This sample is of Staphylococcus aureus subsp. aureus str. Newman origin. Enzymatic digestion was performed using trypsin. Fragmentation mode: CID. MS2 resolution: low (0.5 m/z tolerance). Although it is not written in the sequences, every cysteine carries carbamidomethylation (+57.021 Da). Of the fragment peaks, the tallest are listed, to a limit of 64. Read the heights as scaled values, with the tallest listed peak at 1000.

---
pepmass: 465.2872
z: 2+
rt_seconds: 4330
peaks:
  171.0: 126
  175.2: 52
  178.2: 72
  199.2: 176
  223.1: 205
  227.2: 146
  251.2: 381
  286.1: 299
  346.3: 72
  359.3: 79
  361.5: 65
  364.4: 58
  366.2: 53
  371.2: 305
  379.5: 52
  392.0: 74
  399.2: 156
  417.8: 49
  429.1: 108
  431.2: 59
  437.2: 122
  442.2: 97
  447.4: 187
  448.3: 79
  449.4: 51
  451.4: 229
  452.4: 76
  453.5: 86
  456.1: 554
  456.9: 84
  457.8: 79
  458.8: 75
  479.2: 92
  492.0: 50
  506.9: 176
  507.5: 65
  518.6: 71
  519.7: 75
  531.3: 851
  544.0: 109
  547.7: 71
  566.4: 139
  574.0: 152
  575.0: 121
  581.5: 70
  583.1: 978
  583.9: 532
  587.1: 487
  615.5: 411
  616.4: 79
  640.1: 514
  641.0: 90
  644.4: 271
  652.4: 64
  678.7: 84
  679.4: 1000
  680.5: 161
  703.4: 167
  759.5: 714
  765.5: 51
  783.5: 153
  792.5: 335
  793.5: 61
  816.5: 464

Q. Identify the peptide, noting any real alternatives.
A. LGDIATLVK
Confidence: 0.99

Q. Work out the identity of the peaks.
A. 171.0 = b2 | 286.1 = b3 | 359.3 = y3 | 399.2 = b4 | 442.2 = a5 or y4-H2O | 456.1 = precursor-H2O^2+ | 531.3 = y5 | 644.4 = y6 | 759.5 = y7 | 765.5 = b8-H2O | 783.5 = b8 | 816.5 = y8

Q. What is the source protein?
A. Acriflavin resistance protein (NWMN_2162, A0A0H3K9Y3), residues 817 to 825.

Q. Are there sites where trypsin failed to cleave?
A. No, none.

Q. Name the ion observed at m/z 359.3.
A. Ion: y3. m/z: 359.3. Corresponds to the last 3 residues (LVK), charge 1+.

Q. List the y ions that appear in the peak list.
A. y3, y5, y6, y7 and y8.